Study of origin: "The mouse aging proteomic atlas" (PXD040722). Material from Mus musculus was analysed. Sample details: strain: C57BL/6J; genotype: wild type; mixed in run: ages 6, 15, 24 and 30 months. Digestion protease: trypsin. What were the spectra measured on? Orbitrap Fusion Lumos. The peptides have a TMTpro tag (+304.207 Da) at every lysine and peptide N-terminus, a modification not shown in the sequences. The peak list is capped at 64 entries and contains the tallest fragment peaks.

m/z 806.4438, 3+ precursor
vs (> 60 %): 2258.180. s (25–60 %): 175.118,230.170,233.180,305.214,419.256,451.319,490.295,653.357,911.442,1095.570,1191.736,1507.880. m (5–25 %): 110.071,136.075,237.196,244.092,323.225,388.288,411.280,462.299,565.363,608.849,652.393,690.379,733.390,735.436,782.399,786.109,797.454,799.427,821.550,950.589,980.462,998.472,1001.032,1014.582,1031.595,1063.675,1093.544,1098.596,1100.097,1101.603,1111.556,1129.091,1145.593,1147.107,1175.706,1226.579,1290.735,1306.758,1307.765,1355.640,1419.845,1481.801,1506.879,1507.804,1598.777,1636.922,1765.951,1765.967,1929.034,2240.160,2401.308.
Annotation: [(136.08, "imm. Y"), (175.12, "y1"), (305.21, "tag ion"), (411.28, "y4++"), (419.26, "b1"), (462.30, "a2"), (490.30, "b2"), (653.36, "b3"), (782.40, "b4"), (821.55, "y4"), (911.44, "b5"), (950.59, "y5"), (980.46, "b6-H2O"), (998.47, "b6"), (1063.68, "y6"), (1093.54, "b7-H2O"), (1111.56, "b7"), (1191.74, "y7"), (1226.58, "b8"), (1306.76, "y8"), (1419.85, "y9"), (1506.88, "y10")]
Possible identities:
#1 NAYEESLDQLETLKR [confident, 99%]
Theoretical neutral mass: 2416.3095 Da
Intensity explained: 42%
Cleavages seen: 12 of 14
Precursor neutral mass: 2416.310 Da
Order not shown by the fragments: T12-K14